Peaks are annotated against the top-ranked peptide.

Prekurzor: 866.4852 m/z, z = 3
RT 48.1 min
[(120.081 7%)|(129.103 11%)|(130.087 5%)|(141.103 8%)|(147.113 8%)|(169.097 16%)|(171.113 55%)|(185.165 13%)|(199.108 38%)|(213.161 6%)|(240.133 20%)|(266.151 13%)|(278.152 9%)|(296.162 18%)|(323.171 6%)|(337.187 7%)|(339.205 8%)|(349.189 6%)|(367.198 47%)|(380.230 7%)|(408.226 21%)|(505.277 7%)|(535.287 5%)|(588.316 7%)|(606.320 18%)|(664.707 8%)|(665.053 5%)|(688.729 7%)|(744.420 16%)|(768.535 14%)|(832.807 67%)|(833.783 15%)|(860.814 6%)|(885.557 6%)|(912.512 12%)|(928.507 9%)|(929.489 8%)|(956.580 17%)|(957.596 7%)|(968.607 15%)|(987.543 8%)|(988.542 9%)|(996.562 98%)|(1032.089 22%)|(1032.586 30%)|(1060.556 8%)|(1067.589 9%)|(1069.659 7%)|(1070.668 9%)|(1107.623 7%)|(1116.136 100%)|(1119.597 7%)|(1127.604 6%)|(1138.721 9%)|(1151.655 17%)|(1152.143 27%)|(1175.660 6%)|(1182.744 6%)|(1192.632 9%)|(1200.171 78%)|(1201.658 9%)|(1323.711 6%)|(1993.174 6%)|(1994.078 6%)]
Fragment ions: 129.10 y1-H2O, 130.09 y1-NH3, 141.10 internal-PA-CO, 147.11 y1, 169.10 internal-PA, 171.11 a2, 199.11 b2, 240.13 internal-APA, 266.15 internal-PPA, 278.15 b3-H2O, 296.16 b3, 323.17 internal-PAGP, 337.19 internal-PAPA, 339.21 a4, 349.19 b4-H2O, 367.20 b4, 408.23 internal-PAPAA, 505.28 internal-PPAPAA, 535.29 b6, 588.32 b7-H2O, 606.32 b7, 860.81 p-NH3+++, 885.56 y7, 912.51 y16++, 928.51 b11, 956.58 y8, 987.54 y18-H2O++, 996.56 y18++, 1032.09 y19++, 1032.59 y19++ iso1, 1067.59 y20++, 1069.66 y9, 1070.67 y9 iso1, 1107.62 y21-NH3++, 1116.14 y21++, 1151.66 y22++, 1182.74 y10, 1200.17 y23++
Proposed sequence: TPPAPAAPAGPTQEELLAQIRDLLK (99%)
Mods: none | Elemental formula: C116H193N31O36 | Monoisotopic mass: 2596.4225 Da | Precursor error: +4.4 ppm | Protein match: Large-conductance mechanosensitive channel (mscL, F0RG44)

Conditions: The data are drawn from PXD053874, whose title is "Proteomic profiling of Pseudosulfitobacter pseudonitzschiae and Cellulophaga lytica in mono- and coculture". The study covers Cellulophaga lytica and Pseudosulfitobacter pseudonitzschiae. Sample conditions: material: cells from agar colonies; medium: RMAR agar (1.2% agar). The sample was digested using trypsin. How were the spectra acquired? On Orbitrap Exploris 480, using HCD.